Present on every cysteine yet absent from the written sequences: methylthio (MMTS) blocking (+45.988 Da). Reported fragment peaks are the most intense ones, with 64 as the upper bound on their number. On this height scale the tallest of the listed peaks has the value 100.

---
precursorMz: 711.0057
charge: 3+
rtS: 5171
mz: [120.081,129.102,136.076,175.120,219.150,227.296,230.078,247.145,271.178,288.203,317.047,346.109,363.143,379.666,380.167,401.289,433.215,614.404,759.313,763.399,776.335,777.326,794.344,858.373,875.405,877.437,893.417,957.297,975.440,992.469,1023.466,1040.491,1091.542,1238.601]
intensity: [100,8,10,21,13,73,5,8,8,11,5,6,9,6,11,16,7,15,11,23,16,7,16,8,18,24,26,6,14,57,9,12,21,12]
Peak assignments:
m/z 175.120: y1+ +R
m/z 288.203: y2+ +L
m/z 401.289: y3+ +I
m/z 614.404: y5+ +NV
m/z 763.399: y6+ +C
m/z 877.437: y7+ +N
m/z 992.469: y8+ +D
m/z 1091.542: y9+ +V
m/z 1238.601: y10+ +F
m/z 380.167: b3+ +QNH
m/z 794.344: b7+
m/z 893.417: b8+ +V
m/z 1040.491: b9+ +F
m/z 759.313: b13++
m/z 271.178: y2-NH3+
m/z 975.440: y8-NH3+
m/z 363.143: b3-NH3+
m/z 776.335: b7-H2O+
m/z 777.326: b7-NH3+
m/z 875.405: b8-H2O+
m/z 1023.466: b9-NH3+
m/z 219.150: int. VF-CO
m/z 230.078: int. DN
m/z 247.145: int. VF
m/z 120.081: immonium F
Best hit: QNHPESTVFVDNCNVILR
Confidence in the match: 99%
Modified residues: only the fixed ones
Chemical formula: C90H143N27O29S2
Calculated mass: 2129.9986 Da
Precursor error: -1.6 ppm
Bonds covered: 11 of 17
Neutral mass: 2129.995 Da

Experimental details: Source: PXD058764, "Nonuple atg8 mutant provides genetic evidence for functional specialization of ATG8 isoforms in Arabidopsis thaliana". The sample was obtained from Arabidopsis thaliana. Conditions of this sample: strain: Col-0; material: seedlings, 7-day-old; extract: streptavidin pull-down of biotinylated proteins, on-bead trypsin digest. Protease used: trypsin. Fragmentation by HCD; spectra measured on Orbitrap Exploris 480.